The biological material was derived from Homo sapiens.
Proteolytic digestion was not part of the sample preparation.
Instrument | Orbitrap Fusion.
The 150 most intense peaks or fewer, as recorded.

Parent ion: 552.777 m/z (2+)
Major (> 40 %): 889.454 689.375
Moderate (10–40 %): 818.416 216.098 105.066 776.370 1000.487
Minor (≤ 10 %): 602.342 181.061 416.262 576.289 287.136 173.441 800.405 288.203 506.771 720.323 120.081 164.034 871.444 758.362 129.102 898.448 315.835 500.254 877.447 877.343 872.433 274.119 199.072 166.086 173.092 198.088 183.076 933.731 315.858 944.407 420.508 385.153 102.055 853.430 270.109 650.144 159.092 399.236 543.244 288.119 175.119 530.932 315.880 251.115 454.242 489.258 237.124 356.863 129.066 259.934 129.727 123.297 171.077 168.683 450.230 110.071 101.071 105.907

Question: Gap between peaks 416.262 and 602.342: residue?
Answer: Here the gap is 186.080, a match for tryptophan (W) with its residue mass of 186.079.

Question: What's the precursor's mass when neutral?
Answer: 1103.539 Da, from (m/z − 1.00728) × 2.

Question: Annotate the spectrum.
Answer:
immonium Q	101.071
immonium E	102.055
immonium W	159.092
b2-H2O	198.088
b2-NH3	199.072
b2	216.098
b3-NH3	270.109
SW internal	274.119
b3	287.136
AES internal	288.119
y2	288.203
y3-NH3	399.236
y3	416.262
y8-H2O++	500.254
y4	602.342
y5	689.375
y6-H2O	800.405
y6	818.416
y7-H2O	871.444
y7-NH3	872.433
y7	889.454
y8-NH3	1000.487

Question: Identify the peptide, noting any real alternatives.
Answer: SQAESWQRL - 99%

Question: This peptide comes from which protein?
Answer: Laminin subunit alpha-4 (LAMA4, Q16363), residues 455 to 463.